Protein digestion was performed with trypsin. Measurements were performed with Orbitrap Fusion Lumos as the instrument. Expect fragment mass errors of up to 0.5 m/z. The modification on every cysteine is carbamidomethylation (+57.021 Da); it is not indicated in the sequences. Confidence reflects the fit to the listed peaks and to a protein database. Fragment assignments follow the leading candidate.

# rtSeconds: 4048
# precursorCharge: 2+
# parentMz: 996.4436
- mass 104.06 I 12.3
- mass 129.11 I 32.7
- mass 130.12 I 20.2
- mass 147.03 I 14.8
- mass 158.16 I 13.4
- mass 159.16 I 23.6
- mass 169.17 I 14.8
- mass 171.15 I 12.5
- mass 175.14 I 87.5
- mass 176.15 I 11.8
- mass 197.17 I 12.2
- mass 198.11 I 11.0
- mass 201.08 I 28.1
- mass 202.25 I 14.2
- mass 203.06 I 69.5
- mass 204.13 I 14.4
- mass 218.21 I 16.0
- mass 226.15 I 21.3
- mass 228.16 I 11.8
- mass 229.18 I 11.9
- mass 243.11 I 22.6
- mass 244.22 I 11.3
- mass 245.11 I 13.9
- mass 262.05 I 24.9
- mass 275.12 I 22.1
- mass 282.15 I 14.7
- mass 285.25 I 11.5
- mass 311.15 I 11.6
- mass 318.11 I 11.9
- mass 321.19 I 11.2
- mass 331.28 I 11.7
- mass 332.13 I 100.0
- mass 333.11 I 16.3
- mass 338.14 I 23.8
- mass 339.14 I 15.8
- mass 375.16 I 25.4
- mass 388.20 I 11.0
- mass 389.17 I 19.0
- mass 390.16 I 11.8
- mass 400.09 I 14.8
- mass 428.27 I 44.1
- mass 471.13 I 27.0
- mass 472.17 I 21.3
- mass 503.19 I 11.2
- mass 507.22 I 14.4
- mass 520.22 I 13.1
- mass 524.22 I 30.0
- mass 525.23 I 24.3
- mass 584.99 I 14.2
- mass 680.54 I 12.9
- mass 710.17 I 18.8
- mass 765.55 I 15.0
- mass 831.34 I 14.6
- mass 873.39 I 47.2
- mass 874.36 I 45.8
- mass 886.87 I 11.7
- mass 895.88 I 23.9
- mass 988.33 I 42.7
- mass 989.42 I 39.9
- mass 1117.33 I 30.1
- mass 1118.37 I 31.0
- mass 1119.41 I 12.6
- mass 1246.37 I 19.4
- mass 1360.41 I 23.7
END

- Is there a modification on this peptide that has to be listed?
  No modifications to list.

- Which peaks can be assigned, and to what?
  y1 (175.14), y2 (338.14), y3 (524.22), y4 (710.17), y5 (873.39), y6 (988.33), y7 (1117.33), y9(2+) (680.54), y11(2+) (765.55), b2 (203.06), b3 (332.13), b5 (520.22), y2-17 (321.19), y3-17 (507.22), W immonium (159.16)

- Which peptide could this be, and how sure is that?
  MAEMGLNKEDYWWYR (prob. 0.99)

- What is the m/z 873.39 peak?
  The ion at m/z 873.39 is y5, corresponding to the last 5 residues (YWWYR), charge 1+.

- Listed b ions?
  b2, b3 and b5.

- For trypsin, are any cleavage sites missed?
  The chain stayed uncut after K8, which makes 1.